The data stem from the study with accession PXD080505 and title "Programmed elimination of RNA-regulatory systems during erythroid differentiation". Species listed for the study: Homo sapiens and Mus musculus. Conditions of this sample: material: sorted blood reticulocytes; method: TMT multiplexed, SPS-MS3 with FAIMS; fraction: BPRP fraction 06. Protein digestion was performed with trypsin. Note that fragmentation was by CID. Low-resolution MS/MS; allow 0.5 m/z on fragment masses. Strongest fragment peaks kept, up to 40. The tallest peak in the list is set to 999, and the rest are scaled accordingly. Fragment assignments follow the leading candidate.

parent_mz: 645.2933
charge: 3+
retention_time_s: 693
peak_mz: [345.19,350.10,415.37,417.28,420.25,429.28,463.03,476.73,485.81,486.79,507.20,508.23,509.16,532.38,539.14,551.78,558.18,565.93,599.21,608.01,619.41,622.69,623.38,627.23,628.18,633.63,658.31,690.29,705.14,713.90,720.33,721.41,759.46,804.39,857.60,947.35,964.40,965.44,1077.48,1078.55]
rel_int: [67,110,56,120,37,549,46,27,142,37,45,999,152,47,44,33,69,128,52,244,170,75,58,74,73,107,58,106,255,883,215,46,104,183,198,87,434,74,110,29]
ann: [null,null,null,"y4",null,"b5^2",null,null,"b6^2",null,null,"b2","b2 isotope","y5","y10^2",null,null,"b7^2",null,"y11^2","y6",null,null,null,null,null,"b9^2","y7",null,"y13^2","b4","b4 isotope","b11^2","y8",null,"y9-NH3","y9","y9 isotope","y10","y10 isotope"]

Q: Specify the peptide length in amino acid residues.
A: It contains 15 residues.

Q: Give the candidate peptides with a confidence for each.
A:
1) (tmt)-YDPDHIC(cam)NASDNAGR 0.99

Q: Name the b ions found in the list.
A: b2, b4, b5, b6, b7, b9 and b11.

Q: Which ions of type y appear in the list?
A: y4, y5, y6, y7, y8, y9, y10, y11 and y13.

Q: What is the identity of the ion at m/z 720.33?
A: Assignment for m/z 720.33: b4, i.e. the first 4 residues (YDPD), charge 1+.